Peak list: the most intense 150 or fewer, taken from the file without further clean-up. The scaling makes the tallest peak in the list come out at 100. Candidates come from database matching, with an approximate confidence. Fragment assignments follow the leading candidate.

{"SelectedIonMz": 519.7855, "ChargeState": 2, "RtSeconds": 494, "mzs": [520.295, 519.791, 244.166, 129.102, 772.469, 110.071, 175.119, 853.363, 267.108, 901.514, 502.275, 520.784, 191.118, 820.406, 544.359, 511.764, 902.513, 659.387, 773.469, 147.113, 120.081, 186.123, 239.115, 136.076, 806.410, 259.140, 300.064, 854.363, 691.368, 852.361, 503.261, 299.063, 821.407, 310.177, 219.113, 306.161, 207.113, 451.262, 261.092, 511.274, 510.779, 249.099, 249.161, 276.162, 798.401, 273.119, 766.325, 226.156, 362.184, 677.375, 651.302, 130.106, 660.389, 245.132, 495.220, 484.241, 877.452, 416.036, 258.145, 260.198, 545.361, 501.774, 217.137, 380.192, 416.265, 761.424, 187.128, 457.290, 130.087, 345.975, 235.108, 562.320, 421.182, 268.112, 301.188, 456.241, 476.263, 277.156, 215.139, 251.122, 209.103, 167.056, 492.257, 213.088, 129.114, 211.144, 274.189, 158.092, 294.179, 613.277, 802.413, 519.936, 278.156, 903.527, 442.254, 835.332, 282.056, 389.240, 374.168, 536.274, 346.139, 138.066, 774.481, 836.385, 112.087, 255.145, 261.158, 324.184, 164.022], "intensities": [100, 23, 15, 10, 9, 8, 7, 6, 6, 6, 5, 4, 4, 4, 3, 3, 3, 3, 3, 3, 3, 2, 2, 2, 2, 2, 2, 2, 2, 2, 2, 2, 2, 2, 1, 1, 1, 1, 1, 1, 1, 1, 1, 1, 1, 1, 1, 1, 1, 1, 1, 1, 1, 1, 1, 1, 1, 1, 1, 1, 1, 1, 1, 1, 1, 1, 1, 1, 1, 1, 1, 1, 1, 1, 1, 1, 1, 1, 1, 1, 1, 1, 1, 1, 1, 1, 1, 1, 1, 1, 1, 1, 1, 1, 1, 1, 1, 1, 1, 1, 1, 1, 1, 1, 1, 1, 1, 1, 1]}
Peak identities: 175.119 = y1 +R, 416.265 = y4 +AGL, 544.359 = y5 +K, 659.387 = y6 +D, 772.469 = y7 +I, 901.514 = y8 +E, 451.262 = y8^2, 267.108 = b2 +HE, 380.192 = b3 +I, 495.220 = b4 +D, 158.092 = y1-NH3, 442.254 = y8-H2O^2, 249.099 = b2-H2O, 362.184 = b3-H2O, 239.115 = a2, 510.779 = precursor-H2O^2, 511.274 = precursor-NH3^2, 519.791 = precursor^2, 110.071 = imm(H), 112.087 = imm(R-NH3), 129.114 = imm(R), 268.112 = b2 isotope, 545.361 = y5 isotope, 660.389 = y6 isotope, 773.469 = y7 isotope, 902.513 = y8 isotope
Best hit: HEIDKAGLR, 0.90
Modified residues: none
Monoisotopic mass: 1037.5618 Da
Mass error: -5.1 ppm
Share of listed intensity explained: 28%
Organism: Cellulophaga lytica
Residues the ladder does not order: A6-L8

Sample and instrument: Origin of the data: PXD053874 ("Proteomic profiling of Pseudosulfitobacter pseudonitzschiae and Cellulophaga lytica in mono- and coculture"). Organisms in this study: Cellulophaga lytica and Pseudosulfitobacter pseudonitzschiae. Recorded for this sample: material: cells from agar colonies; medium: RMAR agar (1.2% agar). Digested with trypsin. Acquisition: HCD on Orbitrap Exploris 480.